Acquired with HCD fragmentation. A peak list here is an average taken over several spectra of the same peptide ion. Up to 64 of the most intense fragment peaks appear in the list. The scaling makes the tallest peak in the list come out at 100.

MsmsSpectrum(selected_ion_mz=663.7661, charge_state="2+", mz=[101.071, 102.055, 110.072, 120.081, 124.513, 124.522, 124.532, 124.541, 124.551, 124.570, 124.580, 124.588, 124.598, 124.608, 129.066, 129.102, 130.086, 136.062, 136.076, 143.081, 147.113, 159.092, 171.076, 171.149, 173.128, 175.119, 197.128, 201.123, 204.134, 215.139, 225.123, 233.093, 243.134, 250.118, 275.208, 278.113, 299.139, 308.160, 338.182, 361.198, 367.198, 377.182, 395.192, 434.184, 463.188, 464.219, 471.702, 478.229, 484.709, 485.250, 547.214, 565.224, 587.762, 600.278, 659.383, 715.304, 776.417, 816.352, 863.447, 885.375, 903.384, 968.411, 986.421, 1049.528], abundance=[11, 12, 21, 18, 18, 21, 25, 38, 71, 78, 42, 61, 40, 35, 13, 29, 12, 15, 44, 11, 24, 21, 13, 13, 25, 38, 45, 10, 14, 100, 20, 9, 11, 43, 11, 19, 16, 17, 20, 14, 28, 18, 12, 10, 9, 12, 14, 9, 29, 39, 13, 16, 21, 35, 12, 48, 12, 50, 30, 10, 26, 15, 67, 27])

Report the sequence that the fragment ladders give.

The neutral mass is 1325.518 Da for the 2+ precursor at m/z 663.7661.

The y series goes from the C-terminus, and its starting value is water plus a proton (19.018):
y1 175.119: +156.101 = R
y2 338.182: +163.063 = Y
y3 485.250: +147.068 = F
y4 600.278: +115.028 = D
y5 715.304: +115.026 = D
y6 816.352: +101.048 = T
y7 903.384: +87.032 = S
From: last y ion; to: whole peptide (MH+); difference: 423.14 = a gap, not read here

Reading, N- to C-terminus: <gap 423.14>STDDFYR (unresolved stretches are given as masses).

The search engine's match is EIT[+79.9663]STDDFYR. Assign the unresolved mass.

423.14: EIT[+79.9663], 423.141 by calculation
Its calculated mass is 1325.518 Da, and the precursor gives 1325.518.

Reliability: 90%
Could also be: EITS[+79.9663]TDDFYR (confidence 10%)
Explained peaks for the first candidate: {"y1": 175.119, "y2": 338.182, "y3": 485.250, "y4": 600.278, "y5": 715.304, "y6": 816.352, "y7": 903.384, "b2": 243.134, "y7-H2O": 885.375, "y8-H3PO4": 986.421, "b2-H2O": 225.123, "a1": 102.055, "a2": 215.139, "immonium F": 120.081, "immonium Y": 136.076}